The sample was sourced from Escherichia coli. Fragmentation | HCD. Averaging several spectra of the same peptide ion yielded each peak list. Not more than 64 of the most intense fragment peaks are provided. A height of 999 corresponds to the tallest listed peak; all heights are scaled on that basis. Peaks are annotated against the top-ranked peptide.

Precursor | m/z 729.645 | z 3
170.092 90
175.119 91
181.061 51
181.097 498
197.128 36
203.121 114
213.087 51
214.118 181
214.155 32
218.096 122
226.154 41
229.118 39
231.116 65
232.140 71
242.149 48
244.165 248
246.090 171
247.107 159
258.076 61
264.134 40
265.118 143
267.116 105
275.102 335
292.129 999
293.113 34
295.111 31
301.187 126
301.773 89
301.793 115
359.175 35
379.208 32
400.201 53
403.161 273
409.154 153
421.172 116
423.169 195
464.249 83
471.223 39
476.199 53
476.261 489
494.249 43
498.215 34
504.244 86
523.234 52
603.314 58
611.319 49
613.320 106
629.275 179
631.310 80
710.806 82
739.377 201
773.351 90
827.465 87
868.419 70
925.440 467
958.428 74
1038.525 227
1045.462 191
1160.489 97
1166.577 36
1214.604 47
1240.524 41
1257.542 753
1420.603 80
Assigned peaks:
m/z 175.119: y1
m/z 203.121: MV-CO internal
m/z 213.087: PD internal
m/z 214.118: VN internal
m/z 218.096: NM-CO internal
m/z 231.116: MV internal
m/z 232.140: y2
m/z 246.090: NM internal
m/z 264.134: a2
m/z 267.116: MY-CO internal
m/z 275.102: b2-NH3
m/z 292.129: b2
m/z 295.111: MY internal
m/z 359.175: QMV internal
m/z 379.208: y3
m/z 409.154: NMY internal
m/z 423.169: b3
m/z 476.199: MVNM internal
m/z 476.261: y4
m/z 523.234: y9++
m/z 613.320: y5
m/z 629.275: y11++
m/z 710.806: y12++
m/z 773.351: y6
m/z 958.428: y8
m/z 1045.462: y9
m/z 1160.489: y10
m/z 1240.524: y11-NH3
m/z 1257.542: y11
m/z 1420.603: y12
Sequence: YQMVNMYPDSGQC[+57.0215]HPFGR (confidence 0.99)
Formula: C94H135N27O28S3
Calculated mass: 2185.9132 Da
Cleavages seen: 13 of 17
Protein: Protein TraU (traU, P18471)
Residues: 282-299
Taxon: Escherichia coli
Residues whose order the peaks leave open: Y1-Q2, V4-M6, G11-Q12